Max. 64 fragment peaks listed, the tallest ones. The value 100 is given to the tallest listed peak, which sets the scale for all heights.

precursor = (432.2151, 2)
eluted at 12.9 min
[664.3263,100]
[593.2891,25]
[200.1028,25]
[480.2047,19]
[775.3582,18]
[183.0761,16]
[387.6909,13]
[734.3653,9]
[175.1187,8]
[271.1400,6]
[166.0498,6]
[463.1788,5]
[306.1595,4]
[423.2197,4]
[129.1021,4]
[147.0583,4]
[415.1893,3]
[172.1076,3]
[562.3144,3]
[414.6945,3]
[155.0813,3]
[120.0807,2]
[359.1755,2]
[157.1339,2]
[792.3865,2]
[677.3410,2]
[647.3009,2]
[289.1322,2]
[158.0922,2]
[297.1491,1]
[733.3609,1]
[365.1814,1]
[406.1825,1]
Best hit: AQALC[+71.0371]MR (confidence 0.90)
Molecular formula: C34H62N12O10S2 | Calculated monoisotopic mass: 862.4153 Da | Matched intensity: 80% | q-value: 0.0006 | From protein: Ketol-acid reductoisomerase (NADP(+)) (ilvC, B2URB8) | Protein positions: 30-36 | Precursor neutral mass: 862.416 Da | Stretches of unproven order: none
Fragment ions:
[664.3263,100] "y5"
[593.2891,25] "y4"
[200.1028,25] "b2"
[480.2047,19] "y3"
[775.3582,18] "y6-NH3"
[183.0761,16] "b2-NH3"
[387.6909,13] "n/a"
[734.3653,9] "n/a"
[175.1187,8] "y1"
[271.1400,6] "b3"
[166.0498,6] "n/a"
[463.1788,5] "y3-NH3"
[306.1595,4] "y2"
[423.2197,4] "n/a"
[129.1021,4] "n/a"
[147.0583,4] "n/a"
[415.1893,3] "n/a"
[172.1076,3] "a2"
[562.3144,3] "n/a"
[414.6945,3] "n/a"
[155.0813,3] "n/a"
[120.0807,2] "n/a"
[359.1755,2] "int ALC[+71.0371]"
[157.1339,2] "n/a"
[792.3865,2] "y6"
[677.3410,2] "n/a"
[647.3009,2] "y5-NH3"
[289.1322,2] "y2-NH3"
[158.0922,2] "y1-NH3"
[297.1491,1] "y4^2"
[733.3609,1] "n/a"
[365.1814,1] "n/a"
[406.1825,1] "n/a"

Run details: Organism of origin: Akkermansia muciniphila ATCC BAA-835. Sample conditions: strain: MucT (ATCC BAA-835); material: cells; medium: basal medium; treatment: vehicle control; time: 21 h. Proteolytic enzyme: trypsin. Peptides were fragmented with HCD and the spectra were recorded on Orbitrap Exploris 480.